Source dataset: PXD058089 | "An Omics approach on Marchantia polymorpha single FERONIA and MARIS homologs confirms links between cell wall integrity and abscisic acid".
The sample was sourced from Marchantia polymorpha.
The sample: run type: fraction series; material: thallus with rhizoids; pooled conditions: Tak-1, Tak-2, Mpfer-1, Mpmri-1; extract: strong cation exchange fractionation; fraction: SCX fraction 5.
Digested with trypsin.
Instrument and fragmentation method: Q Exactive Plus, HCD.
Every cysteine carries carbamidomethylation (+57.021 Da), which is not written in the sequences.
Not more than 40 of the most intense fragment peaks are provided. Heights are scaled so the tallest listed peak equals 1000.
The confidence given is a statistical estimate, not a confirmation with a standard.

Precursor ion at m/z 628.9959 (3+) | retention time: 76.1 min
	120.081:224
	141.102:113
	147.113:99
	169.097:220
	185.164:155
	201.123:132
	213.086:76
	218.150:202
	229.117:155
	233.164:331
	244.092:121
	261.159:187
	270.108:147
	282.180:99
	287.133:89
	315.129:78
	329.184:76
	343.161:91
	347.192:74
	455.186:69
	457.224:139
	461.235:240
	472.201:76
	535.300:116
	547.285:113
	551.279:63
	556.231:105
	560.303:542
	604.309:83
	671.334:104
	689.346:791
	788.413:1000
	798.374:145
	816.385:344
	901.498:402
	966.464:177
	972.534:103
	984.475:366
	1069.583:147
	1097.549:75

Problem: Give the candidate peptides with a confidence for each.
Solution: IFTGQGPDPAIVEVNEAK 0.99

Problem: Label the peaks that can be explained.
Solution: {"imm F": 120.081, "internal PA-CO": 141.102, "y1": 147.113, "internal PA": 169.097, "y2-NH3": 201.123, "internal PD": 213.086, "y2": 218.150, "internal VE": 229.117, "a2": 233.164, "internal NE": 244.092, "b2": 261.159, "internal GPD": 270.108, "internal PAI": 282.180, "internal TGQ": 287.133, "internal NEA": 315.129, "y3-H2O": 329.184, "internal EVN": 343.161, "y3": 347.192, "y4": 461.235, "internal EVNE": 472.201, "y10(2+)": 535.300, "b5": 547.285, "y5": 560.303, "b6": 604.309, "y6-H2O": 671.334, "y6": 689.346, "y7": 788.413, "b8-H2O": 798.374, "b8": 816.385, "y8": 901.498, "b10-H2O": 966.464, "y9": 972.534, "b10": 984.475, "y10": 1069.583}

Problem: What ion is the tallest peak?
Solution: For m/z 788.413, the assignment is y7: the last 7 residues (VEVNEAK), charge 1+.

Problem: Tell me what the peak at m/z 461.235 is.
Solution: The peak at m/z 461.235 is assigned to y4, which represents the last 4 residues (NEAK), charge 1+.

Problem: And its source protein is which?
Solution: glutathione transferase (AXG93_2587s1640, A0A176WQR5), residues 321 to 338 (not unique: other genes encoding it, 1).